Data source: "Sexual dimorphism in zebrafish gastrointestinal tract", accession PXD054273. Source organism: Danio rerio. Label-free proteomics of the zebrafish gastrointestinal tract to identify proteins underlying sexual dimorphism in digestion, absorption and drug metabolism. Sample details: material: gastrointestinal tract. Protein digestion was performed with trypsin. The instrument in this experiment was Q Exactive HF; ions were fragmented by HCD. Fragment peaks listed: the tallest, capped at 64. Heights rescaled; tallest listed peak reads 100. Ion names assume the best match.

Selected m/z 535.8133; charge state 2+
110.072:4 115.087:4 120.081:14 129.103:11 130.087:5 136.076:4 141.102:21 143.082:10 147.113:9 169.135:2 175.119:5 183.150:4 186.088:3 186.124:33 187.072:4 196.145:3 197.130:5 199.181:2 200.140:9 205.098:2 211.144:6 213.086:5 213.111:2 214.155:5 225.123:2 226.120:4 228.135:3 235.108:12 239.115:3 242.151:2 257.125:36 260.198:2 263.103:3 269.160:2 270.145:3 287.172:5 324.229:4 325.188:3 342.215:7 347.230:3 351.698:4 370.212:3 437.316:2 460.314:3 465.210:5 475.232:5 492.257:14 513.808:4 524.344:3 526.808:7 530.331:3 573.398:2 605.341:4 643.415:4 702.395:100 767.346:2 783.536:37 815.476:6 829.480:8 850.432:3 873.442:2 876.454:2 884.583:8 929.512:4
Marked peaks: 147.113 [y1], 260.198 [y2], 530.331 [y5], 643.415 [y6], 829.480 [y8], 242.151 [b2], 129.103 [y1-H2O], 130.087 [y1-NH3], 225.123 [b2-NH3], 214.155 [a2], 526.808 [precursor-H2O++]
First choice: QIGEIVNGLK
Conf.: 0.90
Modifications: none
Chemical formula: C47H83N13O15
Calculated monoisotopic mass: 1069.6132 Da
Intensity explained: 12%
Bonds covered: 5 of 9
Protein: Cytochrome P450 2K22 (cyp2k22, A0AC58J0Y3)
Location: 253-262
Taxon: Danio rerio
Order not shown by the fragments: Q1-I2, G3-E4, V6-G8
Probably co-isolated: AANLPLPGYR/2 at m/z 536.30, with 143.082 [b2], 175.119 [y1], 257.125 [b3], 370.212 [b4], 492.257 [y4], 605.341 [y5], 702.395 [y6], 815.476 [y7]